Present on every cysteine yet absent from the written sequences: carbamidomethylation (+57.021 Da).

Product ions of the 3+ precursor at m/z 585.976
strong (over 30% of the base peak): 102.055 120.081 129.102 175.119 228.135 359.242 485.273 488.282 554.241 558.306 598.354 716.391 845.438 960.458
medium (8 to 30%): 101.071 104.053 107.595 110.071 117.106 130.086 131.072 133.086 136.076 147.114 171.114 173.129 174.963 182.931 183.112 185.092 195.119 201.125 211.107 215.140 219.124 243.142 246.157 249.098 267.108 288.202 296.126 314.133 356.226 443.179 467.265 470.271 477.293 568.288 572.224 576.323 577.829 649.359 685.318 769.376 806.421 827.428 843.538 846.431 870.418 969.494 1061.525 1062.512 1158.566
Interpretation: LNKEIPTDEEVEAIR
Est. probability: 99%
Elemental formula: C75H126N20O28
From protein: Mitochondrial inner membrane m-AAA protease component YTA12 (YTA12, P40341)
Position in protein: 60-74
Taxon: Saccharomyces cerevisiae
Measured neutral mass: 1754.906 Da
Ions assigned: Imm-E (102.055), y1 (175.119), b2-NH3 (211.107), b2 (228.135), b4++ (243.142), y2 (288.202), internal PTD-H2O (296.126), internal PTD (314.133), b3 (356.226), y3 (359.242), internal PTDE (443.179), b4-H2O (467.265), y4-H2O (470.271), b4 (485.273), y4 (488.282), internal PTDEE (572.224), b5 (598.354), y6 (716.391), y7-H2O (827.428), y7 (845.438), y8 (960.458), y9 (1061.525), y10 (1158.566)

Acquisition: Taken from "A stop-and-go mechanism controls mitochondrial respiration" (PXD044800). The sample derives from Saccharomyces cerevisiae. Recorded for this sample: material: mitochondria. The enzyme used for digestion was trypsin. Measured on Orbitrap Exploris 480.